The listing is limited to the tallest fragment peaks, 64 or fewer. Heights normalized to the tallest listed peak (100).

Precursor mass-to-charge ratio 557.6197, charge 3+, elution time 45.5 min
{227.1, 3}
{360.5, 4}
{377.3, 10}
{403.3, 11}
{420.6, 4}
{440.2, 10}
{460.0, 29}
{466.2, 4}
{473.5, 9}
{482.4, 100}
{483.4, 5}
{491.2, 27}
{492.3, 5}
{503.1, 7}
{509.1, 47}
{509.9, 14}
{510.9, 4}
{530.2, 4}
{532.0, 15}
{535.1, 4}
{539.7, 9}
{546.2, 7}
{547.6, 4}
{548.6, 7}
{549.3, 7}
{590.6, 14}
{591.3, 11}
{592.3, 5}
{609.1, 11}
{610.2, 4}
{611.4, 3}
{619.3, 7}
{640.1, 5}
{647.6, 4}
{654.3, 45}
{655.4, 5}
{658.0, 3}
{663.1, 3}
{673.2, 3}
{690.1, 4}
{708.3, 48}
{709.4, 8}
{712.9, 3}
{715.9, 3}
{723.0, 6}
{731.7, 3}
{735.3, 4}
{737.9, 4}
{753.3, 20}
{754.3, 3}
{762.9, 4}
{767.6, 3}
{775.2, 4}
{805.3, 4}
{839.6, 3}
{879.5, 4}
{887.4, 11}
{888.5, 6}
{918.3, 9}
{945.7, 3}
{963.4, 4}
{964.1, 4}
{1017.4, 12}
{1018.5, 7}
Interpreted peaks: y5 491.2; y6 654.3; y7 753.3; y9 963.4; y9^2 482.4; y10^2 532.0; b5 609.1; b6 708.3; b7 805.3; b7^2 403.3; b8 918.3; b8^2 460.0; b9 1017.4; b9^2 509.1; b10^2 590.6; y7^2 or y3 377.3; y5 isotope 492.3; b5 isotope 610.2; y6 isotope 655.4; b6 isotope 709.4; y7 isotope 754.3; b9 isotope 1018.5
Peptide: C(pam)YTAVVPLVYGGETK (confidence 70%)

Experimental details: Species: Homo sapiens. Sample conditions: run type: fraction series; strain: OECM-1 and SCC4 cell lysate (mixed); material: antigens immunoprecipitated with salivary IgA; treatment: pull-down with pooled salivary IgA (peptide M beads); extract: SDS-PAGE in-gel tryptic digest; fraction: gel slice 09. The proteins had been digested by trypsin. The spectra come from LTQ Orbitrap XL, and fragmentation was by CID. Fragment m/z values are accurate only to about 0.5.